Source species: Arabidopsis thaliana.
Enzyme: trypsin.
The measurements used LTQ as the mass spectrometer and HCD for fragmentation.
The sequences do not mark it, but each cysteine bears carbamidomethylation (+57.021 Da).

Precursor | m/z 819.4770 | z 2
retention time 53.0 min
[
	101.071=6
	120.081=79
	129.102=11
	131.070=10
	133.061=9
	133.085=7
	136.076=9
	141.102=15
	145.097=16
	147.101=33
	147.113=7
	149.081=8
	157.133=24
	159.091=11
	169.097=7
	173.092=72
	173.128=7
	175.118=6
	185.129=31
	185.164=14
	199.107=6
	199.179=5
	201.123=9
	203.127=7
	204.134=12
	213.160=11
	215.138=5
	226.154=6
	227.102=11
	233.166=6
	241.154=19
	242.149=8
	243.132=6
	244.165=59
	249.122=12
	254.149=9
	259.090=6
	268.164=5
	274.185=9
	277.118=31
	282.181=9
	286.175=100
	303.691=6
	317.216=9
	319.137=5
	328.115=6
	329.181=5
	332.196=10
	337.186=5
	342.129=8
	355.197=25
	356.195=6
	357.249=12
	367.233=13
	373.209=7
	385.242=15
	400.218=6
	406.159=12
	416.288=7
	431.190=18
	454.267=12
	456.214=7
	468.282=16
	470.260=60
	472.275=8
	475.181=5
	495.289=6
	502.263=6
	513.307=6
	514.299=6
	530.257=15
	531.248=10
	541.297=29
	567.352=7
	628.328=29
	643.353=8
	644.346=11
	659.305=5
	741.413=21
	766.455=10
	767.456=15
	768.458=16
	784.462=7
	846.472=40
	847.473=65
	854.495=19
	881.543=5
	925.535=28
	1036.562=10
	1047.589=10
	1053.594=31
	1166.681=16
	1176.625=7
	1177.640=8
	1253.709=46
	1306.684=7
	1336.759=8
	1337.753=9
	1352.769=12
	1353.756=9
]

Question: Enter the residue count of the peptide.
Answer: A total of 16 residues.

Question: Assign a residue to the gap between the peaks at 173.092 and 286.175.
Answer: The residue matching the gap of 113.083 is leucine or isoleucine (L/I), residue mass 113.084.

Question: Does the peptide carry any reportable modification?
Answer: Negative.

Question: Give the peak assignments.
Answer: 147.113 = y1, 244.165 = y2, 373.209 = y3, 470.260 = y4, 541.297 = y5, 628.328 = y6, 741.413 = y7, 854.495 = y8, 925.535 = y9, 1053.594 = y10, 1166.681 = y11, 1253.709 = y12, 1352.769 = y13, 173.092 = b2, 286.175 = b3, 385.242 = b4, 472.275 = b5, 784.462 = b8, 129.102 = y1-H2O, 226.154 = y2-H2O, 355.197 = y3-H2O, 1036.562 = y10-NH3, 268.164 = b3-H2O, 367.233 = b4-H2O, 454.267 = b5-H2O, 567.352 = b6-H2O, 145.097 = a2, 357.249 = a4, 141.102 = int AP-CO, 169.097 = int AP, 173.128 = int SI-CO, 185.164 = int LV-CO, 199.107 = int PE-CO, 201.123 = int SI, 213.160 = int LV, 227.102 = int PE, 242.149 = int IQ, 329.181 = int SIQ, 400.218 = int SIQA, 101.071 = imm Q

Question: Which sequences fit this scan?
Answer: TALVSIQALLSAPEPK
Reliability: very strong
Not ruled out: none
Probable co-eluting peptide: ALFEESIPAFDVLGK [z=2] - 185.129 = b2, 204.134 = y2, 317.216 = y3, 332.196 = b3, 416.288 = y4, 846.472 = y8